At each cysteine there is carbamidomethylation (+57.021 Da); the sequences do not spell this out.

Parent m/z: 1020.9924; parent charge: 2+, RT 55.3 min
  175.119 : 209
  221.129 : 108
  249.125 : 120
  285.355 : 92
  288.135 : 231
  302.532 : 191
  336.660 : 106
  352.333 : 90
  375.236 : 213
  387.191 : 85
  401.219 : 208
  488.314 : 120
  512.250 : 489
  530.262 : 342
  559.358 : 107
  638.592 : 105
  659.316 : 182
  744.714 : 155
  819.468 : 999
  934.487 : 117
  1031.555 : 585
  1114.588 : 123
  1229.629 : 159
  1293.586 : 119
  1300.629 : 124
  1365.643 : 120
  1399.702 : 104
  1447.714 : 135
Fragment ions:
mz,ion
175.119,y1+
375.236,y3+
559.358,y5+
819.468,y7+
1031.555,y9+
530.262,b5+
1114.588,y10-CH4SO+
512.250,b5-H2O+
659.316,b6-H2O+
221.129,internal FT-CO
249.125,internal FT
Plausible peptides:
  (-17.03)-QLGFTFADM(+15.99)PDPYALTVR: 0.90
Modifications: cyclisation to pyroglutamate on the N-terminus and oxidation on M9 | Formula: C94H137N21O28S | Precursor error: +2.0 ppm | Bond coverage: 6 of 17 | Stretches of unproven order: Q1-T5, F6-M9, P10-D11, P12-Y13, A14-L15, T16-V17

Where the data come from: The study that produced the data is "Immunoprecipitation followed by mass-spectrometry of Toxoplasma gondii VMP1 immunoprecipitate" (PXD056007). The sample derives from Toxoplasma gondii RH. Sample conditions: strain: RH TIR1; material: tachyzoites grown in human foreskin fibroblasts; genotype: VMP1 auxin-inducible degron, HA-tagged; treatment: no auxin (IAA); time: 48 h post-infection; extract: anti-HA immunoprecipitate. Enzyme: trypsin. The measurements used Q Exactive HF as the mass spectrometer and HCD for fragmentation.